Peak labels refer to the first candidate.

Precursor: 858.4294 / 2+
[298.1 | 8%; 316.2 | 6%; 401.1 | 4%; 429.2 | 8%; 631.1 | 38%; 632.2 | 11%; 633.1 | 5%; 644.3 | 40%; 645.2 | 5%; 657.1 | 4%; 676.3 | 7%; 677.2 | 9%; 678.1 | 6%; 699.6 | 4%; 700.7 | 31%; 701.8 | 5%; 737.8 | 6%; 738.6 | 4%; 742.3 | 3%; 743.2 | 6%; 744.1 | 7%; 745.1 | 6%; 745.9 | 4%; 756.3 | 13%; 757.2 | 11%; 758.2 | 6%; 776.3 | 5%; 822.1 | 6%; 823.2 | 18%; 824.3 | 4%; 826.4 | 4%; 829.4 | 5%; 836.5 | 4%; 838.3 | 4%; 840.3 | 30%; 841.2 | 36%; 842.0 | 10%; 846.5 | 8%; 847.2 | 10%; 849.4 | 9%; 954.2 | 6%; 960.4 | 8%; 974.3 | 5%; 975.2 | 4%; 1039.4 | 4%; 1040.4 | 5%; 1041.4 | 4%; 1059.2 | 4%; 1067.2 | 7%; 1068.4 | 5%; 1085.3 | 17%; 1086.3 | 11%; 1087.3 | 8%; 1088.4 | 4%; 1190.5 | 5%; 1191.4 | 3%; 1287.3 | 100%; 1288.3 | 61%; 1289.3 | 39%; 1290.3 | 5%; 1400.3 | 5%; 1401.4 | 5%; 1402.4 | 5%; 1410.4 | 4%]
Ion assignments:
631.1  y5
744.1  y6
974.3  y8
1190.5  y10
1287.3  y11
644.3  y11(2+)
700.7  y12(2+)
316.2  b3
429.2  b4
742.3  b7
1085.3  b10
1410.4  b13
298.1  b3-H2O
954.2  b9-H2O
1067.2  b10-H2O
401.1  a4
849.4  parent-H2O(2+)
632.2  y5+i
1068.4  b10-H2O+i
1086.3  b10+i
1191.4  y10+i
1288.3  y11+i
ID: TTILPSEDDIPEVMR
Conf.: confident, 99%
PTMs: none
Molecular formula: C73H122N18O27S
Backbone bonds with an ion: 7 of 14
From protein: Aminotransferase class I/classII large domain-containing protein (KP509_25G051100, A0A8T2RS63)
Residues: 446-460
Neutral mass: 1714.844 Da

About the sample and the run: The material is from Ceratopteris richardii. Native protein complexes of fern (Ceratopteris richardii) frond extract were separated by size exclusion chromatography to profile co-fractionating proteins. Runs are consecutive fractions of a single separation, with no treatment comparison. Enzyme used for proteolysis: trypsin. The instrument in this experiment was Orbitrap Fusion. MS2 resolution: low (0.5 m/z tolerance).